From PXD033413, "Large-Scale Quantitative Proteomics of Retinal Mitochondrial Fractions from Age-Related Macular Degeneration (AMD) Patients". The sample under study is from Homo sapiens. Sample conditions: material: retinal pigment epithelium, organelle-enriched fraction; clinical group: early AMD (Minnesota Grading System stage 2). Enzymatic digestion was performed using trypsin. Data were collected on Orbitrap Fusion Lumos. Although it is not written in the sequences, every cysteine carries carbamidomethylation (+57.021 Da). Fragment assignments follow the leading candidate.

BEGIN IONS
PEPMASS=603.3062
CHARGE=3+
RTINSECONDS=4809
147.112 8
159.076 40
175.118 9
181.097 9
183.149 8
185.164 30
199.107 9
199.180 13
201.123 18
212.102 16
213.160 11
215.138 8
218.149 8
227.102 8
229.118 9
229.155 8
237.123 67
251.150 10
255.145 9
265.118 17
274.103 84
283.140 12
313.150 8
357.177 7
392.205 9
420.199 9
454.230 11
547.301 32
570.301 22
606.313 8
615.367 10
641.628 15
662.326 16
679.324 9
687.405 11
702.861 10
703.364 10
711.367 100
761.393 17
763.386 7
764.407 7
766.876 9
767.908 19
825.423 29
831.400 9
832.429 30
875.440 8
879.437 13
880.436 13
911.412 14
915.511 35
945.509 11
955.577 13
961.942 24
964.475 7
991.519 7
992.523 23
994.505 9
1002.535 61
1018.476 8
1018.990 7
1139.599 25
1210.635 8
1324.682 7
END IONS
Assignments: 175.118 y1 +R, 547.301 y4 +WVS, 662.326 y5 +D, 761.393 y6 +V, 832.429 y7 +A, 945.509 y8 +L, 1002.535 y9 +G, 1139.599 y10 +H, 570.301 y10^2, 1210.635 y11 +A, 1324.682 y12 +N, 711.367 y13^2 +P, 767.908 y14^2 +L, 825.423 y15^2 +D, 159.076 b2 +SA, 274.103 b3 +D, 702.861 y13-NH3^2, 201.123 DL-CO internal, 212.102 PN internal, 229.118 DL internal, 283.140 PNA internal, 420.199 PNAH internal, 703.364 y13-NH3^2+i
Call: SADLPNAHGLAVDWVSR
How sure: 0.99
Competing matches: none
Mods: none; Calculated mass: 1806.9013 Da; Error: -2.5 ppm; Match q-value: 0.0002; Protein: Prolow-density lipoprotein receptor-related protein 1 (LRP1, Q07954); Location: 1654-1670; Termini: one end was not made by the enzyme; Order taken from the database: S1-A2, W14-S16